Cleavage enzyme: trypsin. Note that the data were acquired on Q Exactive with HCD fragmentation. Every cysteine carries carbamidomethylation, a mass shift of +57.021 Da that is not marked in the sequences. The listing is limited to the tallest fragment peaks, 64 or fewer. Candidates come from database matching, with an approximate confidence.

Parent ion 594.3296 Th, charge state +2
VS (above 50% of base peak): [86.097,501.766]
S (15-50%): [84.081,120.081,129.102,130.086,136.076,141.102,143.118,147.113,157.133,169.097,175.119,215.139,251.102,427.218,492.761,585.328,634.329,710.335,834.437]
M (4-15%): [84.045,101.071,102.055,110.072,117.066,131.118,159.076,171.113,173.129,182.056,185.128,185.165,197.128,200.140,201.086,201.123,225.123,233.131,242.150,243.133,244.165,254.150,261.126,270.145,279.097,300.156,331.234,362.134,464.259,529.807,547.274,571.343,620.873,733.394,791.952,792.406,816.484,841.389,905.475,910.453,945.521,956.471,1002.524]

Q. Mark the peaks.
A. 147.113 y1, 331.234 y3, 816.484 y7, 945.521 y8, 529.807 y9++, 243.133 b2, 129.102 y1-H2O, 130.086 y1-NH3, 464.259 y8-H2O++, 225.123 b2-H2O, 910.453 b8-H2O, 102.055 a1, 215.139 a2, 585.328 precursor-H2O++, 300.156 internal LDA, 84.045 imm. E-H2O, 84.081 imm. K-NH3, 86.097 imm. L/I

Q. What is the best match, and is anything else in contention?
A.
1. ELEEKLDALK [0.99]

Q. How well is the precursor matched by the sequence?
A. Calculation gives m/z 594.3295, hence an error of +0.1 ppm.

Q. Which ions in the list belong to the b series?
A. b2.